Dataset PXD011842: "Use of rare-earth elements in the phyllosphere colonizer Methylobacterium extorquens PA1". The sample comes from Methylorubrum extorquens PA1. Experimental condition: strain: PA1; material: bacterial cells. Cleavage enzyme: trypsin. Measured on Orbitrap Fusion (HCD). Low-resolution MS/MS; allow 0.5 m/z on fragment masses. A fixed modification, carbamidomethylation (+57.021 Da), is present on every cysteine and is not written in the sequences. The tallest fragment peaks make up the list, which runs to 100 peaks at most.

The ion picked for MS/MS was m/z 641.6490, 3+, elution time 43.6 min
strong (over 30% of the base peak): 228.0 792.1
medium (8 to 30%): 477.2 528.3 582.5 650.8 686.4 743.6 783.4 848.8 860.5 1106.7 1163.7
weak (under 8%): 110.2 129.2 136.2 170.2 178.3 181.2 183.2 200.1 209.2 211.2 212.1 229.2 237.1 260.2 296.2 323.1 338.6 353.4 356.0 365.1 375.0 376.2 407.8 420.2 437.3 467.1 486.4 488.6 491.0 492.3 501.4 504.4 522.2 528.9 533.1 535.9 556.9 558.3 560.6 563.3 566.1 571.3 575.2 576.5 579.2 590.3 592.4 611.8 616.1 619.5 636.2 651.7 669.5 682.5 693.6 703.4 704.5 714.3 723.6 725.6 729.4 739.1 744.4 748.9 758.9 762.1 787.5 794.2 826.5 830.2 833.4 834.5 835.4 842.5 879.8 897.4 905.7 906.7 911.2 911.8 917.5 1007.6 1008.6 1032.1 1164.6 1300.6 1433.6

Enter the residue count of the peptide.
Residues: 17.

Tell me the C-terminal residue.
R (arginine).

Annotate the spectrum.
imm(H) 110.2, b2+ 228.0, y3+ 376.2, y4+ 477.2, y14+++ 528.3, y10++ 582.5, y5+ 592.4, y11++ 650.8, y12++ 686.4, y6+ 729.4, y13++ or b7-NH3+ 743.6, y14-H2O++ or y14-NH3++ 783.4, y14++ 792.1, y7-H2O+ 842.5, y15++ 848.8, y7+ 860.5, y16++ 905.7, y8+ 1007.6, y8+ 13C 1008.6, y9+ 1106.7, y10+ 1163.7, y10+ 13C 1164.6, y11+ 1300.6

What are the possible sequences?
INIPNAHGVFMHDTNSR - 99%

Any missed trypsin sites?
It has none.

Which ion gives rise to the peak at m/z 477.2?
The ion at m/z 477.2 is y4+, corresponding to the last 4 residues (TNSR), charge 1+.

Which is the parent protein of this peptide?
L,D-transpeptidase family protein (KEC54_08040, A0A1P8QIM4), residues 302 to 318.

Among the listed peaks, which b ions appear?
b2.